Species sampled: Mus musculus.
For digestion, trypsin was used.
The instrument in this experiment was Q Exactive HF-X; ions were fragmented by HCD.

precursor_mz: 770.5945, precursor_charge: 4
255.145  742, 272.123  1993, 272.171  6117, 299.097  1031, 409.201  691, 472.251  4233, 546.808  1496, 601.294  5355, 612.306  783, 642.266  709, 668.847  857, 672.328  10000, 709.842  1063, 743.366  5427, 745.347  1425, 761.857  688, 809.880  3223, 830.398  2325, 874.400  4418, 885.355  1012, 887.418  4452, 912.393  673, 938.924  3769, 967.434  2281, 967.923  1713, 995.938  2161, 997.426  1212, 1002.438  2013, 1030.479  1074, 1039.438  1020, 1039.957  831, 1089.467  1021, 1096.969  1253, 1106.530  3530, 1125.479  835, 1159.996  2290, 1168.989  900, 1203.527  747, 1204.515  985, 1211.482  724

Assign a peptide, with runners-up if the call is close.
AEAVGEQARGHPSAGAEEEGGSDGSAAEAEPR
Confidence in the match: high, 99%

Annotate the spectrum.
672.328 y6 | 272.171 y2 | 743.366 y7 | 601.294 y5 | 887.418 y9 | 874.400 b18²⁺ | 472.251 y4 | 938.924 b19²⁺ | 1106.530 b11 | 809.880 b17²⁺ | 830.398 y8 | 1159.996 b25-H2O²⁺ | 967.434 b20²⁺ | 995.938 b21²⁺ | 1002.438 y10 | 272.123 b3 | 745.347 b16²⁺ | 1096.969 b23²⁺ | 709.842 b15²⁺ | 1089.467 y11 | 1204.515 b26²⁺ | 1168.989 b25²⁺ | 1125.479 b24²⁺ | 1203.527 y13 | 255.145 y2-NH3

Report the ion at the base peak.
m/z 672.328 is y6: the last 6 residues (AEAEPR), charge 1+.

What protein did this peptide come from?
Eukaryotic translation initiation factor 3 subunit B (Eif3b, Q8JZQ9), residues 99 to 130.